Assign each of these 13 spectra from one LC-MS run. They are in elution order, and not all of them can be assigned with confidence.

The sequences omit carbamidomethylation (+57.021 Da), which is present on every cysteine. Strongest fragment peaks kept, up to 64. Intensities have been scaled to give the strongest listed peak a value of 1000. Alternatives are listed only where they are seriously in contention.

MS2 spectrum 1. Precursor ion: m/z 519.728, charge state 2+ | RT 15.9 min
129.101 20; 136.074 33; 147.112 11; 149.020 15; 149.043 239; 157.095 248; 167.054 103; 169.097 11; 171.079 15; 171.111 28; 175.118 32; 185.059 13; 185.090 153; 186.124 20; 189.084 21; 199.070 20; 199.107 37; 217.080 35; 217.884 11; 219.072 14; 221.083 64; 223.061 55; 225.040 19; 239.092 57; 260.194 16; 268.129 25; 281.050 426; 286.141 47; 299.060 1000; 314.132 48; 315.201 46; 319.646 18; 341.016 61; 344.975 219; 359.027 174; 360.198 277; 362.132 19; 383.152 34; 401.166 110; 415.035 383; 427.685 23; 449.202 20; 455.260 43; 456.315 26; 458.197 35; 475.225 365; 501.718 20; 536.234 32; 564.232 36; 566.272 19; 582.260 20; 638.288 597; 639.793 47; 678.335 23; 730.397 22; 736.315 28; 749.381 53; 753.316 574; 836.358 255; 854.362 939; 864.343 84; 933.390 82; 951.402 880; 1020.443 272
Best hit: SPTDYN[+0.9840]GQR
Match confidence: 0.99
Next best: none
Modifications: deamidation on N6
Monoisotopic mass: 1037.4414 Da
Matched intensity: 58%
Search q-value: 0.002
Neutral mass: 1037.441 Da
Ion assignments: 136.074 [imm Y], 157.095 [a2], 171.111 [internal PT-28], 175.118 [y1], 185.090 [b2], 199.070 [internal TD-18], 199.107 [internal PT], 217.080 [internal TD], 268.129 [b3-18], 286.141 [b3], 314.132 [internal PTD], 319.646 [y5^2+], 360.198 [y3], 383.152 [b4-18], 401.166 [b4], 427.685 [y7^2+], 458.197 [y4-17], 475.225 [y4], 536.234 [a5], 564.232 [b5], 638.288 [y5], 753.316 [y6], 836.358 [y7-18], 854.362 [y7], 864.343 [b8], 933.390 [y8-18], 951.402 [y8]

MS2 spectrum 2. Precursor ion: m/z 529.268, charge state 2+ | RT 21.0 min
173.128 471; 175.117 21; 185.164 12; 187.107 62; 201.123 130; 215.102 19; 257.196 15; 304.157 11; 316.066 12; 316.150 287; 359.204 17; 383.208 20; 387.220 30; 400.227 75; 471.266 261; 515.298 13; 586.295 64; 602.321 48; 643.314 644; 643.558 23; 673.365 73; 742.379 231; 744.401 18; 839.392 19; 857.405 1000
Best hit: SIDVGDAPQR
Match confidence: 0.99
Next best: none
Modifications: none
Monoisotopic mass: 1056.5200 Da
Matched intensity: 92%
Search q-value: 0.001
Neutral mass: 1056.521 Da
Ion assignments: 173.128 [a2], 175.117 [y1], 187.107 [internal DV-28], 201.123 [b2], 215.102 [internal DV], 316.150 [b3], 383.208 [y3-17], 400.227 [y3], 471.266 [y4], 586.295 [y5], 643.314 [y6], 742.379 [y7], 839.392 [y8-18], 857.405 [y8]

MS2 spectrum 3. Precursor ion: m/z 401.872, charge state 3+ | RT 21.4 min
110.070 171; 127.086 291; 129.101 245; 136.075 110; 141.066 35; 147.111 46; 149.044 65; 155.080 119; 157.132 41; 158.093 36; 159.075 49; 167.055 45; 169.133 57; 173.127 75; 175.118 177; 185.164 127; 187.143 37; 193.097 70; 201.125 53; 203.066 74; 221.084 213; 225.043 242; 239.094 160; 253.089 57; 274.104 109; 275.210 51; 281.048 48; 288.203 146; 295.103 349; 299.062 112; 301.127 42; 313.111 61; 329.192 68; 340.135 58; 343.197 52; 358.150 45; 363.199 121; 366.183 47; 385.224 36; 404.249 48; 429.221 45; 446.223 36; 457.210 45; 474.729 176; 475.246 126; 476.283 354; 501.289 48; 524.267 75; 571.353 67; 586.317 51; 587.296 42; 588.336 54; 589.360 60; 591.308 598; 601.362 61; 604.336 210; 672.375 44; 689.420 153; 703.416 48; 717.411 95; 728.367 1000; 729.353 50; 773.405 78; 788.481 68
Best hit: GPVGYHDLSTR as its M+2 isotope
Match confidence: 0.99
Next best: none
Modifications: none
Monoisotopic mass: 1200.5887 Da
Matched intensity: 46%
Neutral mass: 1202.594 Da (M+2 peak)
Ion assignments: 110.070 [imm H], 127.086 [a2], 136.075 [imm Y], 155.080 [b2], 158.093 [y1-17], 173.127 [internal LS-28], 175.118 [y1], 201.125 [internal LS], 301.127 [internal YH], 358.150 [internal GYH], 363.199 [y3], 446.223 [y7^2+], 474.729 [y8^2+], 476.283 [y4], 524.267 [y9^2+], 591.308 [y5], 728.367 [y6]

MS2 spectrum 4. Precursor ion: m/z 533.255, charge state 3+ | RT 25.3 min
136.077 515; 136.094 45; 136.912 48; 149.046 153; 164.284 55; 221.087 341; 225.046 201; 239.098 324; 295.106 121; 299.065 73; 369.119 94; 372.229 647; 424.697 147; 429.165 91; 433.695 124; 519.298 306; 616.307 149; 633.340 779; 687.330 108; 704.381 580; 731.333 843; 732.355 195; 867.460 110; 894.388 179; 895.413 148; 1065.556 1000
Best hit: SSKPSEDYANFPGAK
Match confidence: 0.90
Next best: none
Modifications: none
Monoisotopic mass: 1596.7420 Da
Matched intensity: 57%
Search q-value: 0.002
Neutral mass: 1596.743 Da
Ion assignments: 136.077 [imm Y], 372.229 [y4], 429.165 [internal PSED], 519.298 [y5], 616.307 [y6-17], 633.340 [y6], 704.381 [y7], 731.333 [b7], 867.460 [y8], 894.388 [b8]

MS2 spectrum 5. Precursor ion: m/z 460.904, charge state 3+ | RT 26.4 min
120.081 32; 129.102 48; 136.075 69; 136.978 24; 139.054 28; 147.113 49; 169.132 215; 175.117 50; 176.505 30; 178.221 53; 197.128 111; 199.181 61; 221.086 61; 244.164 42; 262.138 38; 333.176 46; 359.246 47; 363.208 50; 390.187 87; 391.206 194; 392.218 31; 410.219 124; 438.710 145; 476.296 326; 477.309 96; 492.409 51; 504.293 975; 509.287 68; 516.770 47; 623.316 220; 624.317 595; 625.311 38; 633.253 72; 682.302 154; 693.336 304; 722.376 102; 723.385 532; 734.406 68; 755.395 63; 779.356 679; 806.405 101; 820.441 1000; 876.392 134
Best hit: RYALPPGYEADK as its M+1 isotope
Match confidence: 0.99
Next best: none
Modifications: none
Monoisotopic mass: 1378.6881 Da
Matched intensity: 40%
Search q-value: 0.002
Neutral mass: 1379.690 Da (M+1 peak)
Ion assignments: 129.102 [y1-18], 136.075 [imm Y], 147.113 [y1], 262.138 [y2], 333.176 [y3], 363.208 [a3], 390.187 [y7^2+], 391.206 [b3], 438.710 [y8^2+], 476.296 [a4], 504.293 [b4], 633.253 [internal PGYEAD], 682.302 [y6], 779.356 [y7]

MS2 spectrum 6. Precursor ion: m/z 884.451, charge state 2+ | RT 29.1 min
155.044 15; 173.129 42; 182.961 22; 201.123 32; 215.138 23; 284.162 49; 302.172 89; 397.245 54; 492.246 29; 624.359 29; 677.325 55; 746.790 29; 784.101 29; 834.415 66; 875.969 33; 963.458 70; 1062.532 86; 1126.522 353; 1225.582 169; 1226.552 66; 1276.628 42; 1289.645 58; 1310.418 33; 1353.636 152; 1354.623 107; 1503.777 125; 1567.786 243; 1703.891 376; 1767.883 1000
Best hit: TVTIQVYEGERPM[+15.9949]TK
Match confidence: 0.95
Next best: none
Modifications: oxidation on M13
Monoisotopic mass: 1766.8873 Da
Matched intensity: 76%
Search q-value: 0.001
Neutral mass: 1766.887 Da
Ion assignments: 173.129 [a2], 201.123 [b2], 215.138 [internal TI], 284.162 [b3-18], 302.172 [b3], 397.245 [b4-18], 492.246 [y4], 677.325 [y11^2+], 834.415 [y7], 963.458 [y8], 1126.522 [y9], 1225.582 [y10], 1276.628 [b11], 1289.645 [y11-64], 1353.636 [y11], 1503.777 [y13-64], 1567.786 [y13], 1767.883 [precursor]

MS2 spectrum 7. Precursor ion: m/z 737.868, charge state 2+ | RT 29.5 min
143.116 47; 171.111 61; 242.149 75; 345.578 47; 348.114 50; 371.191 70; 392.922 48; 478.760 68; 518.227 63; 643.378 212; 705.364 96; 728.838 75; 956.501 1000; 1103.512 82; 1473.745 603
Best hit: GLAEM[+15.9949]PTDPANLTK as its M+1 isotope
Match confidence: 0.90
Next best: none
Modifications: oxidation on M5
Monoisotopic mass: 1472.7181 Da
Matched intensity: 65%
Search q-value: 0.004
Neutral mass: 1473.721 Da (M+1 peak)
Ion assignments: 143.116 [a2], 171.111 [b2], 242.149 [b3], 371.191 [b4], 478.760 [y9^2+], 518.227 [b5], 643.378 [y6], 705.364 [precursor-64^2+], 956.501 [y9]

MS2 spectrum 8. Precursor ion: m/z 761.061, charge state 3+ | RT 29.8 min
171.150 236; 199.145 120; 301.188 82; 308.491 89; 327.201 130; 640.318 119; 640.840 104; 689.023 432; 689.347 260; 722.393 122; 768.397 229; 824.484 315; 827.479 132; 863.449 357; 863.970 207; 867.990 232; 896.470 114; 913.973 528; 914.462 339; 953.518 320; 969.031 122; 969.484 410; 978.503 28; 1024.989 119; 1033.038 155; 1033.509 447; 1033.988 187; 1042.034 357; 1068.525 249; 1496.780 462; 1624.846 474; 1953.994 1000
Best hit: VVQQTTQSELVN[+0.9840]GKSEITYR
Match confidence: 0.90
Next best: none
Modifications: deamidation on N12
Monoisotopic mass: 2280.1598 Da
Matched intensity: 54%
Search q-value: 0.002
Neutral mass: 2280.161 Da
Ion assignments: 171.150 [a2], 199.145 [b2], 327.201 [b3], 640.840 [y11^2+], 768.397 [y6], 863.449 [y15^2+], 913.973 [y16^2+], 953.518 [y8], 969.484 [y17-17^2+], 1033.038 [y18-18^2+], 1033.509 [y18-17^2+], 1042.034 [y18^2+], 1068.525 [y9], 1496.780 [y13], 1624.846 [y14]

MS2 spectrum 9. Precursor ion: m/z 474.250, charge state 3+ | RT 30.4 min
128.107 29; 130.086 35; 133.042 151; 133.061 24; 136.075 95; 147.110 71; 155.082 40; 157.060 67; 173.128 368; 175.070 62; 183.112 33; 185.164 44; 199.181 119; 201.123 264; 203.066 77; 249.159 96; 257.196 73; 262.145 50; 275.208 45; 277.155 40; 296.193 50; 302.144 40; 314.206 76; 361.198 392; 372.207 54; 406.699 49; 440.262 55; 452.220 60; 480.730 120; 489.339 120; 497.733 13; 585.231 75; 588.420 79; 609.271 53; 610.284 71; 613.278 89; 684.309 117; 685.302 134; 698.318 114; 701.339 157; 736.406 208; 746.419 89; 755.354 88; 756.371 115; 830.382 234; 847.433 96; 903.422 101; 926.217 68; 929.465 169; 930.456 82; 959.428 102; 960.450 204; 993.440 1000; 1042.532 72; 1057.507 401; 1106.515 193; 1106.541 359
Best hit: ISILYENM[+15.9949]HGVK as its M+1 isotope
Match confidence: 0.99
Next best: none
Modifications: oxidation on M8
Monoisotopic mass: 1418.7228 Da
Matched intensity: 41%
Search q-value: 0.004
Neutral mass: 1419.728 Da (M+1 peak)
Ion assignments: 130.086 [y1-17], 136.075 [imm Y], 147.110 [y1], 173.128 [a2], 183.112 [b2-18], 201.123 [b2], 296.193 [b3-18], 314.206 [b3], 440.262 [y4], 684.309 [y6-17], 701.339 [y6], 830.382 [y7], 993.440 [y8], 1042.532 [y9-64], 1106.541 [y9]

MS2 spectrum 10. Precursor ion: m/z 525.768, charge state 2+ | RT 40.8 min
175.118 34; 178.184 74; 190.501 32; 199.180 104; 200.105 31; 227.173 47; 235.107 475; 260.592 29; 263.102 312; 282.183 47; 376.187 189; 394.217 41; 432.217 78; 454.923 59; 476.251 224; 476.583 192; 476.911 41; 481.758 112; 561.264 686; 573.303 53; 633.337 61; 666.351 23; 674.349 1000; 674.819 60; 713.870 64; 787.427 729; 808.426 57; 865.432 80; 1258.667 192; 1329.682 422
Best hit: DFLIEQER as its M+1 isotope
Match confidence: 0.99
Next best: none
Modifications: none
Monoisotopic mass: 1048.5189 Da
Matched intensity: 67%
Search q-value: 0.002
Neutral mass: 1049.521 Da (M+1 peak)
Ion assignments: 175.118 [y1], 199.180 [internal LI-28], 227.173 [internal LI], 235.107 [a2], 263.102 [b2], 376.187 [b3], 394.217 [y6^2+], 432.217 [y3], 561.264 [y4], 674.349 [y5], 787.427 [y6]

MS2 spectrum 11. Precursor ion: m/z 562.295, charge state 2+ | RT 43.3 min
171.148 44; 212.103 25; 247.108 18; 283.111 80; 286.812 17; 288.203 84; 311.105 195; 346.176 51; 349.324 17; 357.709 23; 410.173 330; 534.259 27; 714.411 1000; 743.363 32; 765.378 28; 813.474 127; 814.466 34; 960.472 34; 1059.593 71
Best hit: M[+15.9949]YVPLTDLR
Match confidence: 0.75
Next best: none
Neutral mass: 1122.575 Da
Ion assignments: 247.108 [b2-64], 283.111 [a2], 288.203 [y2], 311.105 [b2], 346.176 [b3-64], 357.709 [y6^2+], 410.173 [b3], 714.411 [y6], 813.474 [y7]

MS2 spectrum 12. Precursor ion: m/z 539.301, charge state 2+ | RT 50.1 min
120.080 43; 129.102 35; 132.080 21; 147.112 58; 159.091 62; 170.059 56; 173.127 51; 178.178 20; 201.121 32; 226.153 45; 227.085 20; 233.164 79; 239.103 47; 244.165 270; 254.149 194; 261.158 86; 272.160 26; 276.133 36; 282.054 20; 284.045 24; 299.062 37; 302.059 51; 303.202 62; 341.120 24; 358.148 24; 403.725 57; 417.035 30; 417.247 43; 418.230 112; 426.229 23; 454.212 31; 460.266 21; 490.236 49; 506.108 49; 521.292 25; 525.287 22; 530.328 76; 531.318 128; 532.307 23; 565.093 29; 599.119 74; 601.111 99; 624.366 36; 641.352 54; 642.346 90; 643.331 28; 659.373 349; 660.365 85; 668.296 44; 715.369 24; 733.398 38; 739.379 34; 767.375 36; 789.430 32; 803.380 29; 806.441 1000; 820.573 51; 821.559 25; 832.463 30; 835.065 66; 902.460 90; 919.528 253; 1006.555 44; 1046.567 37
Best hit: ASLFQIN[+0.9840]GVK
Match confidence: 0.98
Next best: none
Modifications: deamidation on N7
Monoisotopic mass: 1076.5866 Da
Matched intensity: 65%
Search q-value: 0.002
Neutral mass: 1076.587 Da
Ion assignments: 120.080 [imm F], 129.102 [y1-18], 147.112 [y1], 173.127 [internal SL-28], 201.121 [internal SL], 233.164 [internal LF-28], 244.165 [a3], 254.149 [b3-18], 261.158 [internal LF], 272.160 [b3], 276.133 [internal FQ], 303.202 [y3], 403.725 [y7^2+], 418.230 [y4], 460.266 [y8^2+], 531.318 [y5], 642.346 [y6-17], 659.373 [y6], 660.365 [b6], 806.441 [y7], 919.528 [y8], 1006.555 [y9]

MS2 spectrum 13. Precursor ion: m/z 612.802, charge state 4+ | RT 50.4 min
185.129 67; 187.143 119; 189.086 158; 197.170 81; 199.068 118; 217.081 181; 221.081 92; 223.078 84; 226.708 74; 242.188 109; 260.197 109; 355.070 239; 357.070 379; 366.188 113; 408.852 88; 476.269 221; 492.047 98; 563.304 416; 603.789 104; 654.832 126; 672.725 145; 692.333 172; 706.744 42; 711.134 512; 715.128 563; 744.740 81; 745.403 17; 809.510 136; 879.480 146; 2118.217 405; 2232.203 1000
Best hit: IKPLN[+0.9840]GVFHIYENDDESSEIK
Match confidence: 0.70
Next best: IKPLNGVFHIYEN[+0.9840]DDESSEIK, 0.15
Neutral mass: 2447.179 Da
Ion assignments (best match): 242.188 [b2], 260.197 [y2], 476.269 [y4], 563.304 [y5], 692.333 [y6]

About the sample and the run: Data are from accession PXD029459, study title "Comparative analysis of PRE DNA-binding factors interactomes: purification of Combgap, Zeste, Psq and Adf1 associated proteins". The specimen is from Drosophila melanogaster. Affinity purification coupled to mass spectrometry was used to identify proteins associated with four Polycomb Response Element DNA-binding factors (Combgap, Psq, Zeste and Adf1) in Drosophila. Nuclear extracts from S2 cells were immunoprecipitated with polyclonal antibodies against each factor or with non-immune rabbit IgG as a control, each in triplicate. The sample: strain: S2 cells; material: nuclear extract; extract: immunoprecipitation eluate. Digested with trypsin. Instrument = Orbitrap Fusion Lumos.